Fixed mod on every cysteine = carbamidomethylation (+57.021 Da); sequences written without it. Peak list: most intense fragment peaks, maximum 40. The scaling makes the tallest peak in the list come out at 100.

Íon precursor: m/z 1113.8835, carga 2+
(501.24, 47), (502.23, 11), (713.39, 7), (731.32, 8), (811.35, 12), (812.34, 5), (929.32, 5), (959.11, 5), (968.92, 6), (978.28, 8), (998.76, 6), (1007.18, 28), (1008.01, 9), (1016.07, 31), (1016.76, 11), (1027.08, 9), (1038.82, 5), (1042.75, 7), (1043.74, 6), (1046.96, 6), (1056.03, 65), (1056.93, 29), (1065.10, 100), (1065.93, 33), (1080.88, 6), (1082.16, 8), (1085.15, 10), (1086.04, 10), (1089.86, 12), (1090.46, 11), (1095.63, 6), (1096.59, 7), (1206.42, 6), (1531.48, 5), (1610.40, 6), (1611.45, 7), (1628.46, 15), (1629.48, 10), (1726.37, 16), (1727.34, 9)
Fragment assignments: 501.24 [y4], 731.32 [y6 +TE], 1027.08 [y16++], 1726.37 [b14], 713.39 [y6-H2O], 929.32 [y15-H3PO4++], 1628.46 [b14-H3PO4], 978.28 [y15++ or y16-H3PO4++], 1065.10 [prec-H3PO4++], 502.23 [y4 M+1], 1629.48 [b14-H3PO4 M+1], 1727.34 [b14 M+1]
Sequence: SSPAYCTS(ph)S(ph)S(ph)DITEPEQK - 0.10; SSPAYCT(ph)SS(ph)S(ph)DITEPEQK - 0.05; SSPAYCT(ph)S(ph)SS(ph)DITEPEQK - 0.05; SSPAYCT(ph)S(ph)S(ph)SDITEPEQK - 0.05
These differ only in where the modification sits.
Neutral mass: 2225.752 Da

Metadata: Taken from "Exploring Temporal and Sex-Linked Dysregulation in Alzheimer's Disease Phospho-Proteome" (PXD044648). Taxon: Mus musculus. Global hippocampal phosphoproteome profiling of the 5XFAD familial Alzheimer's disease mouse model versus wild-type mice across three ages (three, six and nine months) with equal numbers of males and females. These runs belong to the nine-month time point. Sample details: material: hippocampus; time: 9 months of age; extract: TiO2-enriched phosphopeptides. Digestion enzyme: trypsin. Mass spectrometer LTQ Orbitrap Elite, fragmentation CID. Fragment masses are of low resolution, good to about 0.5 m/z.